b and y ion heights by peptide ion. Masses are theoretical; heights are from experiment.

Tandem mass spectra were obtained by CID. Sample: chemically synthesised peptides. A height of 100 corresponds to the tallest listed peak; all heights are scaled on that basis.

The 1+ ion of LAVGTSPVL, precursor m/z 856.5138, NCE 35
284.197 4 b3
328.223 28 y3
341.218 2 b4
415.255 26 y4
442.266 9 b5
516.303 5 y5
529.298 44 b6
573.324 23 y6
626.351 5 b7
672.393 100 y7
725.419 52 b8
743.430 4 y8

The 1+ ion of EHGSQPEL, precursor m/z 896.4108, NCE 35
267.109 4 b2
324.130 4 b3
358.197 28 y3
411.162 4 b4
486.256 8 y4
539.221 100 b5
630.309 18 y6
765.316 28 b7
767.368 6 y7

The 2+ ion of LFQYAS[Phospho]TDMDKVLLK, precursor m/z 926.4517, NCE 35
260.197 8 y2
261.160 5 b2
373.281 69 y3
389.218 90 b3
472.349 28 y4
531.797 6 y9++
552.282 63 b4
600.444 100 y5
623.319 67 b5
690.781 3 b11++
715.471 50 y6
732.346 45 y12++
740.315 48 b12++
790.317 29 b6
796.857 26 b13++
846.512 73 y7
853.399 35 b14++
869.910 12 y14++
891.365 18 b7
961.539 34 y8
1006.392 34 b8
1062.586 67 y9
1137.432 6 b9
1229.585 79 y10
1252.459 44 b10
1300.622 18 y11
1463.685 24 y12
1479.623 31 b12
1592.707 26 b13
1705.791 48 b14